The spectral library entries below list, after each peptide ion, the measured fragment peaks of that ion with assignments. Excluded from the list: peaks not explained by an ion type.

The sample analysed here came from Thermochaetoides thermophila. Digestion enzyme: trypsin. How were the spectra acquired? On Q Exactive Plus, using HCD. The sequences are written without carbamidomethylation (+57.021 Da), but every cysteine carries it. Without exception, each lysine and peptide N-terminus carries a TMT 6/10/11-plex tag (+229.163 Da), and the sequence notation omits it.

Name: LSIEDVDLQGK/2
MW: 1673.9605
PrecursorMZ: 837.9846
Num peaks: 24
230.169 832 tag ion
315.258 238 a1
343.253 487 b1
376.274 217 y1
430.284 411 b2
433.295 432 y2
515.375 114 a3
543.369 179 b3
561.354 283 y3
672.413 280 b4
674.438 795 y4
787.438 845 b5
789.466 333 y5
828.981 332 prec-18^2+
886.509 229 b6
888.533 602 y6
1001.533 999 b7
1003.559 313 y7
1114.612 230 b8
1132.601 351 y8
1242.674 243 b9
1245.685 162 y9
1299.701 88 b10
1332.718 590 y10
Reliability: confident

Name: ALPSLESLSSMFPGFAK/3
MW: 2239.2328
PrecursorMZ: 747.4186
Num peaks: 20
102.054 168 Imm-E
104.052 234 Imm-M
120.080 487 Imm-F
155.081 181 int PG
201.122 153 int SL
230.169 463 tag ion
374.730 615 y5^2+
376.274 999 y1
414.291 408 b2
447.312 760 y2
594.379 424 y3
598.375 349 b4
651.401 701 y4
711.460 510 b5
840.501 614 b6
895.520 528 y6
909.521 818 b7-18
927.532 619 b7
1040.613 188 b8
1196.665 340 b10-18
Reliability: confident